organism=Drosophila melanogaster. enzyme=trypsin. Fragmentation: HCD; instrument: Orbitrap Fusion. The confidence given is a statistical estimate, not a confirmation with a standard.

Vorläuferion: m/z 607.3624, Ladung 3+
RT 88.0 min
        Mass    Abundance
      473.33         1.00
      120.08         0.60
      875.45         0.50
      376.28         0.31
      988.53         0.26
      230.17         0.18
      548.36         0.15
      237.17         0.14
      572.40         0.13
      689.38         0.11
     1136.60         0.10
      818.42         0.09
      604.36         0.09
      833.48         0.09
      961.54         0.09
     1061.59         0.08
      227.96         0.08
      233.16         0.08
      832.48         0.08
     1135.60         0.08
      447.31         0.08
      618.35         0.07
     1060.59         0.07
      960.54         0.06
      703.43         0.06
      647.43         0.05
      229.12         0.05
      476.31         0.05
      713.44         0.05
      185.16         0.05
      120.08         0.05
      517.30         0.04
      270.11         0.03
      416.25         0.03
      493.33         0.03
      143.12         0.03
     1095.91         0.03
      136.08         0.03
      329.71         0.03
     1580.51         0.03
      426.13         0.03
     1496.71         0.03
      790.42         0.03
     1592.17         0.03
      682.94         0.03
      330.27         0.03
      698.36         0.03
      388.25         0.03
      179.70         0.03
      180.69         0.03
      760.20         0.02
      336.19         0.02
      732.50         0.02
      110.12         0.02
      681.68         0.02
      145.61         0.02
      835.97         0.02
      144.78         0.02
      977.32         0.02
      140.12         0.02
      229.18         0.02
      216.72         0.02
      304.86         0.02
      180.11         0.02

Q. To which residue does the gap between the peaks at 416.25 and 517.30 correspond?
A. The residue mass of threonine (T) is 101.05, which matches the gap of 101.05.

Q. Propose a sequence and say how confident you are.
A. (tmt)-WTTAEGLFIVPK(tmt) (firm, 99%)

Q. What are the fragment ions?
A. 120.08 -> imm F, 230.17 -> cleaved tag, 237.17 -> y2++, 376.28 -> y1, 388.25 -> a1, 416.25 -> b1, 473.33 -> y2, 517.30 -> b2, 572.40 -> y3, 618.35 -> b3, 689.38 -> b4, 790.42 -> a5, 818.42 -> b5, 875.45 -> b6, 960.54 -> a7, 988.53 -> b7, 1135.60 -> b8, 1136.60 -> b8 M+1